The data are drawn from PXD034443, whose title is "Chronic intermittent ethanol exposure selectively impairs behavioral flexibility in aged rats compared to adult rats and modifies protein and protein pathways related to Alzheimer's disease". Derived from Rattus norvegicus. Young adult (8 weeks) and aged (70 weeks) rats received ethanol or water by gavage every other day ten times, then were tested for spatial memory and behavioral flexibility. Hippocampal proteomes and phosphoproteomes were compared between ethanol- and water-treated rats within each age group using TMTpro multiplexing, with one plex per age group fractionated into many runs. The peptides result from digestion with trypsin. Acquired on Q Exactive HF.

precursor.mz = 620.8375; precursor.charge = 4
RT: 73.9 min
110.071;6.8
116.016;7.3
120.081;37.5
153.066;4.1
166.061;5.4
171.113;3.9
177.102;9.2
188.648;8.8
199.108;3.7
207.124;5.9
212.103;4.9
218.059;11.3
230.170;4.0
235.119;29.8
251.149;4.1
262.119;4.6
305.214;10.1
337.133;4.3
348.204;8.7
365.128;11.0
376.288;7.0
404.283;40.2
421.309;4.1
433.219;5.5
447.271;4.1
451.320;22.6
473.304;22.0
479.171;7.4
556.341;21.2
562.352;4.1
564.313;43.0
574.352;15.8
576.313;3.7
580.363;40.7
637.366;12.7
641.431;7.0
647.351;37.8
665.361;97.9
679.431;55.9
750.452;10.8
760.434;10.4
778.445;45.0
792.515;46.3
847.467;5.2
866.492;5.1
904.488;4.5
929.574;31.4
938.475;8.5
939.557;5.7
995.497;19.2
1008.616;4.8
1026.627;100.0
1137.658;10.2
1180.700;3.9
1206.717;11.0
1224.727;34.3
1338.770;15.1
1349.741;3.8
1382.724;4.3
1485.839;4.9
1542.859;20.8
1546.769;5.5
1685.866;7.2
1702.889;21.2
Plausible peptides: {"[+304.2071]-VC[+57.0215]TLC[+57.0215]GFNPTPHLVEK[+304.2071]": 0.99}
Formula: C98[13C]14H180N24[15N]4O30S2
Calculated monoisotopic mass: 2479.3213 Da
Precursor mass error: -0.2 ppm
Intensity explained: 85%
Cleavages seen: 14 of 15
Precursor neutral mass: 2479.321 Da
Peak assignments: H immonium = 110.071, F immonium = 120.081, internal PT-CO = 171.113, internal PT = 199.108, internal PH-CO = 207.124, internal NP = 212.103, internal C[+57.0215]G = 218.059, internal PH = 235.119, internal HL = 251.149, internal FN = 262.119, tag ion = 305.214, internal PHL = 348.204, internal C[+57.0215]GF = 365.128, a1+ = 376.288, b1+ = 404.283, internal PTPH = 433.219, internal PHLV = 447.271, y1+ = 451.320, internal C[+57.0215]GFN = 479.171, y2-H2O+ = 562.352, b2+ = 564.313, internal PHLVE = 576.313, y2+ = 580.363, a3+ = 637.366, b3-H2O+ = 647.351, b3+ = 665.361, y3+ = 679.431, a4+ = 750.452, b4-H2O+ = 760.434, b4+ = 778.445, y4+ = 792.515, y5+ = 929.574, b5+ = 938.475, b6+ = 995.497, y6-H2O+ = 1008.616, y6+ = 1026.627, y8-H2O+ = 1206.717, y8+ = 1224.727, y9+ = 1338.770, y10+ = 1485.839, y11+ = 1542.859, y12-NH3+ = 1685.866, y12+ = 1702.889